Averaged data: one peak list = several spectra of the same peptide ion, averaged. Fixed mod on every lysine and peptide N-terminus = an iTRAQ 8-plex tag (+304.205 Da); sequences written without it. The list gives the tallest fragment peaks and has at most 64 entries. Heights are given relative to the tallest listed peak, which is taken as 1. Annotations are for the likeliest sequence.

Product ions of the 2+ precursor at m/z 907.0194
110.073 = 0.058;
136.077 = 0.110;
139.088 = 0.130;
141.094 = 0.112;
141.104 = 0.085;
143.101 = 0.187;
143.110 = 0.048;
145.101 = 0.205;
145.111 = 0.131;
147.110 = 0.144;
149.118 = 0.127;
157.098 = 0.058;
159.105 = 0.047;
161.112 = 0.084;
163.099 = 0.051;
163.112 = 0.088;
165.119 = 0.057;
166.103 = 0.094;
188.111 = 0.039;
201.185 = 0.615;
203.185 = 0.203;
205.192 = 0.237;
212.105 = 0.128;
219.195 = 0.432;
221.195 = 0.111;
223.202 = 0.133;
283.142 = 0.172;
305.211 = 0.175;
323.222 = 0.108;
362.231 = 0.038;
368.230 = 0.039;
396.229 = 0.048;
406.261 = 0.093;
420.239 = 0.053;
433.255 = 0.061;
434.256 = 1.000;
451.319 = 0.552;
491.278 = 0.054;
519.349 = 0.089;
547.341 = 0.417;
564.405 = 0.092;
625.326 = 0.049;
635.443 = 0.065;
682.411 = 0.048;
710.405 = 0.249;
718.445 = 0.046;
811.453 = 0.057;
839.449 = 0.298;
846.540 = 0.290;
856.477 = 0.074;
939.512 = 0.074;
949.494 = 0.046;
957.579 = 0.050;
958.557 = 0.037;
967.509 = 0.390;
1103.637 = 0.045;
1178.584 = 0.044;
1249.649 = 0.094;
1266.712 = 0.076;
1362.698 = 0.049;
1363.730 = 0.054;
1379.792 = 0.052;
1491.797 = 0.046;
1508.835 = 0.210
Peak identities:
  136.077 imm(Y)
  212.105 internal-PN
  283.142 internal-PNA
  305.211 intact tag
  396.229 internal-PNAI
  406.261 a1
  434.256 b1
  451.319 y1
  519.349 a2
  547.341 b2
  564.405 y2
  635.443 y3
  682.411 a3
  710.405 b3
  811.453 a4
  839.449 b4
  846.540 y5
  939.512 a5
  949.494 b5-H2O
  957.579 y6-NH3
  967.509 b5
  1103.637 y7
  1249.649 b8
  1266.712 y8
  1379.792 y9
Rank 1: EIYEQPNAIK [0.99]
Mods: only the fixed ones
Chemical formula: C68[13C]14H133N19[15N]2O24
Share of listed intensity explained: 51%
Bonds covered: 8 of 9
Protein match: Glutamine--fructose-6-phosphate aminotransferase [isomerizing] (glmS, P17169)
Order taken from the database: P6-N7

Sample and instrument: The sample material stems from Escherichia coli. Fragmentation by HCD.